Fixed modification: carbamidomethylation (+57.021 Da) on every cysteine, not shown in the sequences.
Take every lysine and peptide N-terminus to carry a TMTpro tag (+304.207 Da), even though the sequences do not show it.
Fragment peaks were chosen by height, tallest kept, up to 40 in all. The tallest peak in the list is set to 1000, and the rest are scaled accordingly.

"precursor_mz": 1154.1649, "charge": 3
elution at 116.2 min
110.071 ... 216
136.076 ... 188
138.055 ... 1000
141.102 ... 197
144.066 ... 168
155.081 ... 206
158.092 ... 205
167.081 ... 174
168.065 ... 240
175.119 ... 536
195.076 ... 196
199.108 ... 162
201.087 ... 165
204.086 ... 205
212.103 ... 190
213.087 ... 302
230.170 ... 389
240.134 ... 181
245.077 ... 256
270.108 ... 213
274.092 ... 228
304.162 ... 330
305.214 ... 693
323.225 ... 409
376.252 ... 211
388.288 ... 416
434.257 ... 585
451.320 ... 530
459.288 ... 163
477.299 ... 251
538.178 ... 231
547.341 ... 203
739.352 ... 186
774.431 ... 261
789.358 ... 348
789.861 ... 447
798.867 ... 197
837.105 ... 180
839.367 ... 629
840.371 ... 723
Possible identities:
#1 ELGPDGEEAEGPGAGDGPPRS[+79.9663]FDWGYEER (tentative)
Observed mass: 3459.473 Da
What each peak is: 305.214 -> cleaved tag; 839.367 -> y6; 434.257 -> b1; 175.119 -> y1; 789.861 -> y13-H3PO4^2+ isotope; 789.358 -> y13-H3PO4^2+; 304.162 -> y2; 270.108 -> internal-GPD; 158.092 -> y1-NH3; 547.341 -> b2; 212.103 -> internal-GPG; 136.076 -> Y immonium

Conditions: The sample originates from Homo sapiens. The proteins underwent trypsin digestion. Setup: Orbitrap Fusion Lumos, HCD.